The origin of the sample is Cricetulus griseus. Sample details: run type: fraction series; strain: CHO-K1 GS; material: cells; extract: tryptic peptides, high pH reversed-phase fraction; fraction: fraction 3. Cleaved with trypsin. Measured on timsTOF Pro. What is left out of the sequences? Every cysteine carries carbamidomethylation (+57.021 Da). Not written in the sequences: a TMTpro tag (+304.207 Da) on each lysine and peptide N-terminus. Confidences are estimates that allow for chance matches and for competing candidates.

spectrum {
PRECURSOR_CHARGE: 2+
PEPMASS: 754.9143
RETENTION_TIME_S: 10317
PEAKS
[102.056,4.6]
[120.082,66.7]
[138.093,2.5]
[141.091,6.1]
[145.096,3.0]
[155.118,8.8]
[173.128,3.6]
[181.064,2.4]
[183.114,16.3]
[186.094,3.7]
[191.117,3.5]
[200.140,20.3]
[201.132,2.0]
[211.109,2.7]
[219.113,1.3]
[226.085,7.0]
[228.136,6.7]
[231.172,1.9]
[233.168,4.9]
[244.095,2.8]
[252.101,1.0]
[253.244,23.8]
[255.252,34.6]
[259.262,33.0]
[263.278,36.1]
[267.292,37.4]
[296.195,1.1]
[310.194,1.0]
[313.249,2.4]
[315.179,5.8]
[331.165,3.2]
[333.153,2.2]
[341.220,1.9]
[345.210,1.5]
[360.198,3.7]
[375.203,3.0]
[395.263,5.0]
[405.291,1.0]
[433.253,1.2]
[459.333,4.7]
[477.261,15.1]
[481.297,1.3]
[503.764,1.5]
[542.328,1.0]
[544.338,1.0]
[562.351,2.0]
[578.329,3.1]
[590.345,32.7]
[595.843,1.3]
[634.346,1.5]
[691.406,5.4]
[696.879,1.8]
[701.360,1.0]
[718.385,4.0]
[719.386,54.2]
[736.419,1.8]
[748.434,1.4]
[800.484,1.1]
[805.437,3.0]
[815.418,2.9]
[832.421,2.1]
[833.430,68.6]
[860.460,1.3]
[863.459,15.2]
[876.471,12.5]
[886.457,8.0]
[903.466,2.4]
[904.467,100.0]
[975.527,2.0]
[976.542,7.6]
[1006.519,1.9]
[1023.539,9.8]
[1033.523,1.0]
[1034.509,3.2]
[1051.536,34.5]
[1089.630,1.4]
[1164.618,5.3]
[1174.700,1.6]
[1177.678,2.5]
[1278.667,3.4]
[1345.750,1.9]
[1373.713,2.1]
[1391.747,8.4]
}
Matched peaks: 102.056: E immonium | 120.082: F immonium | 191.117: internal AF-CO | 219.113: internal AF | 231.172: y_2 | 333.153: internal NAF | 341.220: internal LNL | 345.210: y_3 | 375.203: internal FLN | 477.261: b_2 | 562.351: a_3 | 590.345: b_3 | 719.386: b_4 | 805.437: a_5 | 815.418: b_5-H2O | 833.430: b_5 | 876.471: a_6 | 886.457: b_6-H2O | 904.467: b_6 | 1023.539: a_7 | 1033.523: b_7-H2O | 1034.509: b_7-NH3 | 1051.536: b_7 | 1164.618: b_8 | 1278.667: b_9 | 1391.747: b_10
Best candidate: GDLENAFLNLV (prob. 99%)
Theoretical neutral mass: 1507.8207 Da | Share of listed intensity explained: 56% | Bond coverage: 9 of 10 | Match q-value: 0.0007 | Species: Cricetulus griseus | Termini: one end was not made by the enzyme